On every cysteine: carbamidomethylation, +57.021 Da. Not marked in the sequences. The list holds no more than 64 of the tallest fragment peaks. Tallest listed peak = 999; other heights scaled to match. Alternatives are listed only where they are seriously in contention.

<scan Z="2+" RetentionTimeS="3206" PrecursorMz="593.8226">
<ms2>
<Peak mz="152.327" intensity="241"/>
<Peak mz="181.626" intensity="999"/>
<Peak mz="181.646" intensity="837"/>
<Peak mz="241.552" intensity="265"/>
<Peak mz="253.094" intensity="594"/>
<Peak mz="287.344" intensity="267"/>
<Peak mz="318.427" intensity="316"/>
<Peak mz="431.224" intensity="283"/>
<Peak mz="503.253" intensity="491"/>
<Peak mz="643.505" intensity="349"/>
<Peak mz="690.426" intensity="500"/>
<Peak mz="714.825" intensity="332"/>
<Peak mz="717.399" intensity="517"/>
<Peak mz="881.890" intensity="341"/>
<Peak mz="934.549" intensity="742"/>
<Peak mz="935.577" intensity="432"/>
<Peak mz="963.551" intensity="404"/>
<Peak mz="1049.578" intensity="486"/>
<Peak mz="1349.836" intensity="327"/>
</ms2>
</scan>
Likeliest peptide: HDLMIAALFR - 90%
Calculated mass: 1185.6328 Da | Bonds covered: 3 of 9 | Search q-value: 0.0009 | Protein: Target of rapamycin complex 1 subunit KOG1 (KOG1, P38873) | Position in protein: 381-390 | Species: Saccharomyces cerevisiae | Order taken from the database: L3-M4, I5-R10
Matched peaks:
690.43: y6
934.55: y8
1049.58: y9
253.09: b2

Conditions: The sample was taken from Saccharomyces cerevisiae. Recorded for this sample: strain: BY4741; material: isolated vacuoles; genotype: vps35 deletion; time: stationary phase. The proteins underwent trypsin digestion. Spectra were acquired by HCD fragmentation; the instrument was Orbitrap Eclipse.